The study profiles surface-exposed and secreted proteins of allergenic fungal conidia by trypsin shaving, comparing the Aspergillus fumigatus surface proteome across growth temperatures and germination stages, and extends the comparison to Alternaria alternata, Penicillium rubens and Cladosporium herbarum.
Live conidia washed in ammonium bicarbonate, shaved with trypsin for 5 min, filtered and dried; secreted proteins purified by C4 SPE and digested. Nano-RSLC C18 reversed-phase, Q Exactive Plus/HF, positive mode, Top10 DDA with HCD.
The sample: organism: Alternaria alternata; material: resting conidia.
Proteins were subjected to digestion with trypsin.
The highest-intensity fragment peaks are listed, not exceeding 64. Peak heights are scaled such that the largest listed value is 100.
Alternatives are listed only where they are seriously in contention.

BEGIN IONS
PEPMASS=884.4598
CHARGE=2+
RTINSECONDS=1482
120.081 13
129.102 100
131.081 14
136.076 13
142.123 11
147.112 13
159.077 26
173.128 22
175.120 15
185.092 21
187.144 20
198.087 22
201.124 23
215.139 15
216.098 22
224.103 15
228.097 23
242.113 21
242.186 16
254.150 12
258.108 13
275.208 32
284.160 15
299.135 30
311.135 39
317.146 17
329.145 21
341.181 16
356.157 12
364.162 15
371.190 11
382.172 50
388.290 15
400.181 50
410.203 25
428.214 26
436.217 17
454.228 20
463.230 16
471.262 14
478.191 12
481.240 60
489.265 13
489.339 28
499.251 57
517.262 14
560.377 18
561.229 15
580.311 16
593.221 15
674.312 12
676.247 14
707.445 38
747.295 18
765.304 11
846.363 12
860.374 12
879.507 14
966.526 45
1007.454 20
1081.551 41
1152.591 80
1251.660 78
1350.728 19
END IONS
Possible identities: {"ASGTTVVADSGDFATIKK": 0.99}
Modifications: none | Formula: C76H126N20O28 | Monoisotopic mass: 1766.9050 Da | Share of listed intensity explained: 57% | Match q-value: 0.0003 | Protein: Transaldolase (AA0117_g5183, A0A177DIQ1) | Position in protein: 10-27 | Precursor neutral mass: 1766.905 Da
Peak identities: imm. F at 120.081; y_1-H2O at 129.102; a_2 at 131.081; y_1 at 147.112; b_2 at 159.077; internal TV-CO at 173.128; internal TI-CO at 187.144; b_3-H2O at 198.087; internal TV at 201.124; internal TI at 215.139; b_3 at 216.098; internal IK at 242.186; y_2 at 275.208; b_4-H2O at 299.135; b_4 at 317.146; y_3 at 388.290; b_5-H2O at 400.181; a_6 at 489.265; y_4 at 489.339; b_6-H2O at 499.251; b_6 at 517.262; y_5 at 560.377; y_6 at 707.445; y_9 at 966.526; y_10 at 1081.551; y_11 at 1152.591; y_12 at 1251.660; y_13 at 1350.728